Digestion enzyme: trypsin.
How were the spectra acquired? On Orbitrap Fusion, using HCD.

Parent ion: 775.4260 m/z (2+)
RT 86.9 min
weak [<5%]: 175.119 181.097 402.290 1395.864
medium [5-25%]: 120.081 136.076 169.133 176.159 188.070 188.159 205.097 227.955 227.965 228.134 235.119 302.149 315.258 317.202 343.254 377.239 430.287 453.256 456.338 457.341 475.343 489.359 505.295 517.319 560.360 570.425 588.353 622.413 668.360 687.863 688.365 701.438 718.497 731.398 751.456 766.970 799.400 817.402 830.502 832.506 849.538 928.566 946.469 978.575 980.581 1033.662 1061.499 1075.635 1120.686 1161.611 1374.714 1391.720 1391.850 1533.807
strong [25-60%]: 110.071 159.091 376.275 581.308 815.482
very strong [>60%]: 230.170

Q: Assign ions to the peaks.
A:
ion	m/z
y1	376.275
y2	489.359
y4	751.456
b1	377.239
b2	505.295
b3	668.360
b4	799.400
b5	946.469
b6	1061.499
immonium F	120.081
immonium Y	136.076
whole tag	230.170

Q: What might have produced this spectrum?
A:
1. (+229.16)-FQYMFDIK(+229.16): almost certain, 99%

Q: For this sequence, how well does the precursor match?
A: Theoretical m/z = 775.4281, thus error = -2.7 ppm.